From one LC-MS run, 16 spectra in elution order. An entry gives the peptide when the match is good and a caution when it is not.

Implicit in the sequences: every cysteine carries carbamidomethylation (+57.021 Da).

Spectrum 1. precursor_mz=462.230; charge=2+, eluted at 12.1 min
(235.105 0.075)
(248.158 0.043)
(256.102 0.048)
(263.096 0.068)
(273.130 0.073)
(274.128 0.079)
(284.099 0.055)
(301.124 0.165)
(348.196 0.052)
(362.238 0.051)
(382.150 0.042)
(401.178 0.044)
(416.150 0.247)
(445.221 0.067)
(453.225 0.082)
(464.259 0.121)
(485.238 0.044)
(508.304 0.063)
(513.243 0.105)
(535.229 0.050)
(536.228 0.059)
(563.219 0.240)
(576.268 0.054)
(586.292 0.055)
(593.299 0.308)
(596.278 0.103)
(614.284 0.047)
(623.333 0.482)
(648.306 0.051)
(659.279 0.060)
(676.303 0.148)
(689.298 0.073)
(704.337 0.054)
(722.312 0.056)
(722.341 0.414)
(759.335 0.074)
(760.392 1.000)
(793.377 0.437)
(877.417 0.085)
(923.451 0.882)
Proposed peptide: YHDFLTK (prob. 99%)
Calculated mass: 922.4549 Da; Observed mass: 922.445 Da; Order not fixed by the main ion series: T6-K7
Peak annotations: 248.158 = y2; 273.130 = a2; 301.124 = b2; 416.150 = b3; 453.225 = parent-H2O++; 508.304 = y4; 513.243 = internal-HDFL; 535.229 = a4; 563.219 = b4; 623.333 = y5; 648.306 = a5; 676.303 = b5; 759.335 = b6-H2O; 760.392 = y6; 923.451 = parent

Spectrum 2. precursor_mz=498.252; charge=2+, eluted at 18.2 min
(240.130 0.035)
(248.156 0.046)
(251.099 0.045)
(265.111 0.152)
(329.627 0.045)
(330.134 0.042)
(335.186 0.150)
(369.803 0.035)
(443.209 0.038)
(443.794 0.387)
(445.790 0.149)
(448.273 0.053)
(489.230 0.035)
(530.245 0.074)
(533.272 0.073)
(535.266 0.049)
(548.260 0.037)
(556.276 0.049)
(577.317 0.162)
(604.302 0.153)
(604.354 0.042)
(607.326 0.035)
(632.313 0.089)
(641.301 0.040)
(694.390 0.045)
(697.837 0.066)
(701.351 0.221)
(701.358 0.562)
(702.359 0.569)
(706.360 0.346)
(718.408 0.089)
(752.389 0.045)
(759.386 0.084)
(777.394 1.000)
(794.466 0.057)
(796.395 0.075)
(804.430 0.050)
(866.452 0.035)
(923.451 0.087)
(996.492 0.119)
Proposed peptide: AFAEELSTK (prob. 99%)
Calculated mass: 994.4971 Da; Observed mass: 994.489 Da; Order not fixed by the main ion series: A1-F2, T8-K9
Peak annotations: 248.156 = y2; 335.186 = y3; 443.209 = internal-AEEL; 448.273 = y4; 577.317 = y5; 706.360 = y6; 759.386 = y7-H2O; 777.394 = y7

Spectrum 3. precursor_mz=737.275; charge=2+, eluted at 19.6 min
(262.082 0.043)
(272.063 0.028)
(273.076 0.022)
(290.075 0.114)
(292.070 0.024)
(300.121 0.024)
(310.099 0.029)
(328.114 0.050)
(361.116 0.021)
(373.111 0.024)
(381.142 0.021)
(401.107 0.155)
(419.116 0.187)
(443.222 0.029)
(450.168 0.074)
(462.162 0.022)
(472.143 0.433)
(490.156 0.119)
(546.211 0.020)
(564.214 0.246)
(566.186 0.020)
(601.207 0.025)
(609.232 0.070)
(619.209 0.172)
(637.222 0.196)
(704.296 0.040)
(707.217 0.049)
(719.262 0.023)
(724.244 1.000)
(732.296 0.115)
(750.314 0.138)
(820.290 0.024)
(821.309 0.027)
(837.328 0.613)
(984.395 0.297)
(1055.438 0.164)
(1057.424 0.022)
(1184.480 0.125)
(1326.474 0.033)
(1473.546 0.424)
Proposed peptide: ECEAFICNCDR (prob. 99%)
Calculated mass: 1472.5483 Da; Observed mass: 1472.535 Da; Order not fixed by the main ion series: E1-C2, C9-R11
Peak annotations: 262.082 = a2; 272.063 = b2-H2O; 290.075 = b2; 361.116 = internal-CEA; 401.107 = b3-H2O; 419.116 = b3; 450.168 = y3; 462.162 = a4; 472.143 = b4-H2O; 490.156 = b4; 546.211 = y4-H2O; 564.214 = y4; 609.232 = a5; 619.209 = b5-H2O; 637.222 = b5; 707.217 = y5-NH3; 724.244 = y5; 732.296 = b6-H2O; 750.314 = b6; 820.290 = y6-NH3; 837.328 = y6; 984.395 = y7; 1055.438 = y8; 1184.480 = y9; 1326.474 = y10-H2O; 1473.546 = parent

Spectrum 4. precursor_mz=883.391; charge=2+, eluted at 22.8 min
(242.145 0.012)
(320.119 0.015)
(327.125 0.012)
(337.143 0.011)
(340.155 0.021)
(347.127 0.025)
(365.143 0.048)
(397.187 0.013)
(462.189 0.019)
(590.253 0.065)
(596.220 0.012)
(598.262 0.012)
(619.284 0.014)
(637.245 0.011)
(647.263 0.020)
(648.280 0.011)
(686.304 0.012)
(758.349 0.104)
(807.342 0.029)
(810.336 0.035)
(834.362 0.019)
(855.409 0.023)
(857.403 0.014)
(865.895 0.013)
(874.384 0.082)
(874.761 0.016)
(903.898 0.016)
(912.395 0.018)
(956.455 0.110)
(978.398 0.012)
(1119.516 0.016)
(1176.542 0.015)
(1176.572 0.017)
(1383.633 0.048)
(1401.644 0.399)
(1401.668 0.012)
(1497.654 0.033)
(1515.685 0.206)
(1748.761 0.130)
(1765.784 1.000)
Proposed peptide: YSNPQGYTYSEETVK (prob. 90%)
Calculated mass: 1764.7843 Da; Observed mass: 1764.767 Da; Order not fixed by the main ion series: Y1-S2, P4-Q5, Y9-K15
Peak annotations: 365.143 = b3; 590.253 = b5; 758.349 = y13++; 810.336 = b7; 855.409 = y7; 874.384 = parent-H2O++; 956.455 = y8; 1119.516 = y9; 1176.542 = y10; 1383.633 = y12-H2O; 1401.644 = y12; 1515.685 = y13; 1765.784 = parent

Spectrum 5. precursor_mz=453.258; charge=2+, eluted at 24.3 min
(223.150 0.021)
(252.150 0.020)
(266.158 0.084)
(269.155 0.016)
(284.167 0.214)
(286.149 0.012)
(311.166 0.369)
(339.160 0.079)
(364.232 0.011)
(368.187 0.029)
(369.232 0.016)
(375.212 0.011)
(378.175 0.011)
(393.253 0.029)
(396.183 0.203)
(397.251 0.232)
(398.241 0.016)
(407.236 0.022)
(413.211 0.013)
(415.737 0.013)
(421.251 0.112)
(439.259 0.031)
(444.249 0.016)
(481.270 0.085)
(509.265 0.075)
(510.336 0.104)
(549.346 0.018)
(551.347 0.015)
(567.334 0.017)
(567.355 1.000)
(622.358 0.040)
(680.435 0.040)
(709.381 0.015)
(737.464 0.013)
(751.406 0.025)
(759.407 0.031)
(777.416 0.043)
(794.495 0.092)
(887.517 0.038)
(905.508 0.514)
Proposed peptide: [-17.0265]-QGGIGIIHK (prob. 99%)
Calculated mass: 904.5131 Da; Observed mass: 904.501 Da; Order not fixed by the main ion series: Q1-G2
Peak annotations: 266.158 = y2-H2O; 284.167 = y2; 311.166 = a4; 339.160 = b4; 364.232 = internal-IIH; 368.187 = a5; 369.232 = y7++; 378.175 = b5-H2O; 396.183 = b5; 397.251 = y3; 421.251 = internal-GIIH; 444.249 = parent-H2O++; 481.270 = a6; 509.265 = b6; 510.336 = y4; 567.355 = y5; 622.358 = b7; 680.435 = y6; 737.464 = y7; 759.407 = b8; 905.508 = parent

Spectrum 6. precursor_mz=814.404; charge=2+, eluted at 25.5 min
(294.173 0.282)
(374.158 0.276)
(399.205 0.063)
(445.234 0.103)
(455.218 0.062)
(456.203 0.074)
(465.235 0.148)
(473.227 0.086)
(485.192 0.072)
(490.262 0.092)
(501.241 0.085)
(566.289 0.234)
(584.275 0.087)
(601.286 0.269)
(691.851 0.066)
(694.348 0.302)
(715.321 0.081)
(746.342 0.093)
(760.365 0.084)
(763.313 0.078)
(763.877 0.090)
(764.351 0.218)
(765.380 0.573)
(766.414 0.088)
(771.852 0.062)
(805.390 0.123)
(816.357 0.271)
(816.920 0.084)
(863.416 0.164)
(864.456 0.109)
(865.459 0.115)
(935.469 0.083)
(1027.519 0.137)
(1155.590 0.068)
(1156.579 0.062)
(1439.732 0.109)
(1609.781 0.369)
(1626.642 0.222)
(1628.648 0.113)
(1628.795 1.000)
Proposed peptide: TSGQVQYVAQTGNFK (prob. 99%)
Calculated mass: 1626.8002 Da; Observed mass: 1626.793 Da; Order not fixed by the main ion series: G12-K15
Peak annotations: 374.158 = b4; 445.234 = a5; 455.218 = b5-H2O; 456.203 = b5-NH3; 465.235 = y4; 473.227 = b5; 490.262 = internal-VQYV; 566.289 = y5; 584.275 = b6-NH3; 601.286 = b6; 691.851 = y12++; 694.348 = y6; 746.342 = b7-H2O; 763.877 = y14++; 764.351 = b7; 765.380 = y7; 805.390 = parent-H2O++; 863.416 = b8; 864.456 = y8; 865.459 = y8 isotope; 1027.519 = y9; 1155.590 = y10; 1439.732 = y13

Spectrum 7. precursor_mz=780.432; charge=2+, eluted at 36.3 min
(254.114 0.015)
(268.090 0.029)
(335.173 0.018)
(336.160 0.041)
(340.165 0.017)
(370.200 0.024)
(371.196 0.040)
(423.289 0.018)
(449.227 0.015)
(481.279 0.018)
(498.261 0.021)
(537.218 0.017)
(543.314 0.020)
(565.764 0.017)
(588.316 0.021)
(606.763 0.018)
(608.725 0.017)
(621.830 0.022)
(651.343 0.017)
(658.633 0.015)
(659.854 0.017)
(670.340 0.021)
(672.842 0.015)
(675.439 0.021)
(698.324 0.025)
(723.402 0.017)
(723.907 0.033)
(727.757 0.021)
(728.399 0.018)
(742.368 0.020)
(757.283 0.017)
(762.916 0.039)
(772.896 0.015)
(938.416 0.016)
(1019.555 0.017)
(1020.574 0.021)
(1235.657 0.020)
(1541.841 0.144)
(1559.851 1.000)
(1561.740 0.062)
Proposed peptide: NKQGLEDTSIITLK (prob. 60%)
Observed mass: 1558.849 Da
Peak annotations: 670.340 = b6; 723.402 = y13++; 1019.555 = y9

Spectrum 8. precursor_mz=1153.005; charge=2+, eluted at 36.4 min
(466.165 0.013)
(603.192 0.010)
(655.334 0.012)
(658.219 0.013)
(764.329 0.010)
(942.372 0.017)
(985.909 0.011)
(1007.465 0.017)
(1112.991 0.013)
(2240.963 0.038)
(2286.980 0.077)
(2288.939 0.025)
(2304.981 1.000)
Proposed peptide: M[+15.9949]FSEM[+15.9949]GLNSTGGLSNNSNGMPK (prob. 60%)
Observed mass: 2303.995 Da
Peak annotations: 658.219 = b5; 764.329 = b7-CH4SO; 942.372 = b8; 2304.981 = parent

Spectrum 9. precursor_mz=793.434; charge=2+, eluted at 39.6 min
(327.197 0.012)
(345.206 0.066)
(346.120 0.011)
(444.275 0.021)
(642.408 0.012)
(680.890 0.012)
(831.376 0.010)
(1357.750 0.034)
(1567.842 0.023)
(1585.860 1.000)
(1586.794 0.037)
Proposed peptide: DLTEDKEIVVVPTK (prob. 90%)
Calculated mass: 1584.8611 Da; Observed mass: 1584.853 Da; Order not fixed by the main ion series: D1-L2, T3-E7, V11-K14
Peak annotations: 327.197 = y3-H2O; 444.275 = y4; 642.408 = y6; 831.376 = b7; 1357.750 = y12; 1585.860 = parent

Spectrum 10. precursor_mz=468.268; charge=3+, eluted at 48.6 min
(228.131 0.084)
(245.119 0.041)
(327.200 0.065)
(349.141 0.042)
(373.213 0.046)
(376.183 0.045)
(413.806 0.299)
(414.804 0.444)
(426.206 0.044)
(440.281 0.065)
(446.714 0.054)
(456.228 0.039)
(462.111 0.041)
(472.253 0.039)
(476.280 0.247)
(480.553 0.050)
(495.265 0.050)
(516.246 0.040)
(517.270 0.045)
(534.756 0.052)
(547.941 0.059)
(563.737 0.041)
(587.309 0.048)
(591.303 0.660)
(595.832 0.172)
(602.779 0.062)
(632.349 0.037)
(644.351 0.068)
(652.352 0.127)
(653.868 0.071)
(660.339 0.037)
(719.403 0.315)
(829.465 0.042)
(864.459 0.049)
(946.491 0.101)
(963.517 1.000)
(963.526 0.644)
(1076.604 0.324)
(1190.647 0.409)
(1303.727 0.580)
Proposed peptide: VLNLPFKDTISR (prob. 99%)
Calculated mass: 1401.7980 Da; Observed mass: 1401.782 Da; Order not fixed by the main ion series: P5-F6, T9-R12
Peak annotations: 228.131 = internal-LN; 245.119 = y2-NH3; 327.200 = b3; 440.281 = b4; 472.253 = internal-NLPF; 476.280 = y4; 587.309 = y10-NH3++; 591.303 = y5; 595.832 = y10++; 719.403 = y6; 946.491 = y8-NH3; 963.526 = y8; 1076.604 = y9; 1190.647 = y10; 1303.727 = y11

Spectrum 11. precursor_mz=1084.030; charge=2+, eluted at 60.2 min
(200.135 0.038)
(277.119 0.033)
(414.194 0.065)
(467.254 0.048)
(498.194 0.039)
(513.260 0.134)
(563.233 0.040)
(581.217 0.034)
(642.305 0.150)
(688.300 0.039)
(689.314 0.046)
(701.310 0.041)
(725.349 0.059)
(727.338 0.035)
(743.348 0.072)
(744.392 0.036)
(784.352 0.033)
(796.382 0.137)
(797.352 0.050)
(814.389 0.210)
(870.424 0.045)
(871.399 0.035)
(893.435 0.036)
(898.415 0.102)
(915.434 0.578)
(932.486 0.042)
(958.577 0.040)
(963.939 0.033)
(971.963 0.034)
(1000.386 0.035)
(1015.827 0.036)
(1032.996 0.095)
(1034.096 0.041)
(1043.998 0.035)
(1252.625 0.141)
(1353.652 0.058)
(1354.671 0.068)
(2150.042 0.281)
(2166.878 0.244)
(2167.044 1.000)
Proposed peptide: NIADVETATPATINTYDVMK (prob. 90%)
Calculated mass: 2166.0515 Da; Observed mass: 2166.045 Da; Order not fixed by the main ion series: N1-D4, P10-K20
Peak annotations: 200.135 = a2; 414.194 = b4; 513.260 = b5; 642.305 = b6; 725.349 = b7-H2O; 743.348 = b7; 796.382 = b8-H2O; 797.352 = b8-NH3; 814.389 = b8; 898.415 = b9-NH3; 915.434 = b9; 1252.625 = y11; 1353.652 = y12; 2167.044 = parent

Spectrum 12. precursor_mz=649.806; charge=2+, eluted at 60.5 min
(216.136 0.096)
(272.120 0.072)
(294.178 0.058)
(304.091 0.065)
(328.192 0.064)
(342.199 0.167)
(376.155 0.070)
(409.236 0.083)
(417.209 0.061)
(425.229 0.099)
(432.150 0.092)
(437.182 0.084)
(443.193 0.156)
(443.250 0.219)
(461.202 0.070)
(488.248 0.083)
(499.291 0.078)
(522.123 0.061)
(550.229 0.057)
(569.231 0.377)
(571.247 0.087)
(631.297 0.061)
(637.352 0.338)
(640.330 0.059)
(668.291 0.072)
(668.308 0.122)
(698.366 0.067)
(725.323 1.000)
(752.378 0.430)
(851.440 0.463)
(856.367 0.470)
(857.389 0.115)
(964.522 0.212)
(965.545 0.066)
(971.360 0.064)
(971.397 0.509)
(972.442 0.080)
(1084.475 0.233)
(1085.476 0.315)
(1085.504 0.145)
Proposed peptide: TLLDMGVDCFK (prob. 99%)
Calculated mass: 1297.6046 Da; Observed mass: 1297.597 Da; Order not fixed by the main ion series: T1-L2, D8-C9, F10-K11
Peak annotations: 294.178 = y2; 342.199 = internal-LLD; 437.182 = y3-NH3; 443.250 = b4; 569.231 = y4; 668.308 = y5; 725.323 = y6; 856.367 = y7; 971.397 = y8; 1084.475 = y9; 1085.476 = y9 isotope

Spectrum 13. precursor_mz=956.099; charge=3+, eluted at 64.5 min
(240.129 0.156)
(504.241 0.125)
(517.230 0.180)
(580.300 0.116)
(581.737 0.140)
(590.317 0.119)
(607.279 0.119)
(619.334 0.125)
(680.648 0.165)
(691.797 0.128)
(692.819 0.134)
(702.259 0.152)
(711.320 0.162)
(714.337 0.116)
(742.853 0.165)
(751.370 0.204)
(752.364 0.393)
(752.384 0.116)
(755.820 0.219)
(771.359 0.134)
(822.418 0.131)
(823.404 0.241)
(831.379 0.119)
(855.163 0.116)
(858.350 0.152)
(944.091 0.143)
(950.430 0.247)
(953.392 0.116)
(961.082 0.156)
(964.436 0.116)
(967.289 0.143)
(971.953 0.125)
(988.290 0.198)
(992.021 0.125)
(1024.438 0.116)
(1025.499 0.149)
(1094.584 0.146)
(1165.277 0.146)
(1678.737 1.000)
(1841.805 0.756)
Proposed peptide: YTYGPGATTIYPAAGGSDDWAYDQGIR (prob. 60%)
Observed mass: 2865.275 Da
Peak annotations: 691.797 = y12++; 711.320 = y13-H2O++; 751.370 = y6; 755.820 = y14++; 822.418 = y7; 831.379 = y16-NH3++; 950.430 = parent-NH3+++; 1025.499 = b10; 1678.737 = y16; 1841.805 = y17

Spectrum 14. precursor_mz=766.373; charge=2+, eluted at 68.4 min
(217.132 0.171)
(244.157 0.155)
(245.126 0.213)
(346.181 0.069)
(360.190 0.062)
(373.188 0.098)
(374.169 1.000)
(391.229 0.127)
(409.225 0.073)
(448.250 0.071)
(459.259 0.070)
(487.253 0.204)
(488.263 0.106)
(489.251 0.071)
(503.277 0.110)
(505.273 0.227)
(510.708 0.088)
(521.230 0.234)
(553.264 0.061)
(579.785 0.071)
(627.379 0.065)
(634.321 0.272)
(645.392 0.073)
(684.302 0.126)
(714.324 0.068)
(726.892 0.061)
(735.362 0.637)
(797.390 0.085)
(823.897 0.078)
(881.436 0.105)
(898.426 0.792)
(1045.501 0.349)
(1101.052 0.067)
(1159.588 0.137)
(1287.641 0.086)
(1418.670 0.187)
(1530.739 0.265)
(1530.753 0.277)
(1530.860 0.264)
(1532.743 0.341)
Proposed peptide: IMELFYTEGGFPK (prob. 99%)
Calculated mass: 1530.7429 Da; Observed mass: 1530.731 Da; Order not fixed by the main ion series: F11-K13
Peak annotations: 217.132 = a2; 245.126 = b2; 346.181 = a3; 374.169 = b3; 391.229 = y3; 448.250 = y4; 459.259 = a4; 487.253 = b4; 505.273 = y5; 553.264 = internal-ELFY; 579.785 = y10++; 634.321 = b5; 735.362 = y7; 797.390 = b6; 898.426 = b7; 1045.501 = y9; 1287.641 = y11; 1418.670 = y12

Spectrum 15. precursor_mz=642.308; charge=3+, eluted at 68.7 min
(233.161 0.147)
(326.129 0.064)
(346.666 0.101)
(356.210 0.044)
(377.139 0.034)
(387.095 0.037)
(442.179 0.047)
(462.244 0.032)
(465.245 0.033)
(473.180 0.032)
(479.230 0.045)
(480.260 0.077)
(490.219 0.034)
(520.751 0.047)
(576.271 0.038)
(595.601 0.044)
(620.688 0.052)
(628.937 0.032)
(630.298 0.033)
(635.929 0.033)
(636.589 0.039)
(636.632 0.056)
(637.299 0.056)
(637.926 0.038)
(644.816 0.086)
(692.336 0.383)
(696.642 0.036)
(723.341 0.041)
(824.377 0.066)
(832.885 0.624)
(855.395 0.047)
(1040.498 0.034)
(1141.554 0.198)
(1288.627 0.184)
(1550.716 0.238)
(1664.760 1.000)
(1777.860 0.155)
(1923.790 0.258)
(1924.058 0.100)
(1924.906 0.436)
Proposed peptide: FLNDFFTGKYPDTFGR (prob. 99%)
Calculated mass: 1923.9155 Da; Observed mass: 1923.902 Da; Order not fixed by the main ion series: G8-K9, P11-D12, T13-R16
Peak annotations: 233.161 = a2; 346.666 = y6++; 462.244 = y4-H2O; 480.260 = y4; 490.219 = b4; 520.751 = y9++; 636.632 = parent-NH3+++; 637.299 = b5; 644.816 = y11++; 692.336 = y6; 723.341 = b12++; 824.377 = y14-NH3++; 832.885 = y14++; 855.395 = y7; 1040.498 = y9; 1141.554 = y10; 1288.627 = y11; 1550.716 = y13; 1664.760 = y14; 1777.860 = y15; 1924.906 = parent

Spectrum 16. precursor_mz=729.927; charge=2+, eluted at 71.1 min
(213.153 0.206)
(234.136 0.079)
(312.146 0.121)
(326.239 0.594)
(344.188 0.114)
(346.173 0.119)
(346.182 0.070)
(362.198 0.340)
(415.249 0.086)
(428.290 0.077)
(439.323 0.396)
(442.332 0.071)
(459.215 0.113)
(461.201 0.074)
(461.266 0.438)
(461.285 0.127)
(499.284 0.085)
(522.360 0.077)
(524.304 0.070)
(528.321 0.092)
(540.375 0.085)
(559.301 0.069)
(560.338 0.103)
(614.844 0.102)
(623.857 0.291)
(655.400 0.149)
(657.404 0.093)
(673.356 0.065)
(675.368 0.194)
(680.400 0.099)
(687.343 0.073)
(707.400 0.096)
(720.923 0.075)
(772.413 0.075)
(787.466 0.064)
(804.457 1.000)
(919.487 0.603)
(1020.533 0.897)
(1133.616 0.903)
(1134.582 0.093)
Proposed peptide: VLIITDPFVVQSK (prob. 99%)
Calculated mass: 1457.8494 Da; Observed mass: 1457.839 Da; Order not fixed by the main ion series: Q11-K13
Peak annotations: 326.239 = b3; 344.188 = y3-H2O; 362.198 = y3; 439.323 = b4; 461.201 = internal-TDPF; 461.266 = y4; 522.360 = b5-H2O; 540.375 = b5; 560.338 = y5; 614.844 = y11-H2O++; 623.857 = y11++; 655.400 = b6; 680.400 = y12++; 707.400 = y6; 720.923 = parent-H2O++; 804.457 = y7; 919.487 = y8; 1020.533 = y9; 1133.616 = y10

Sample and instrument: The protease here was trypsin.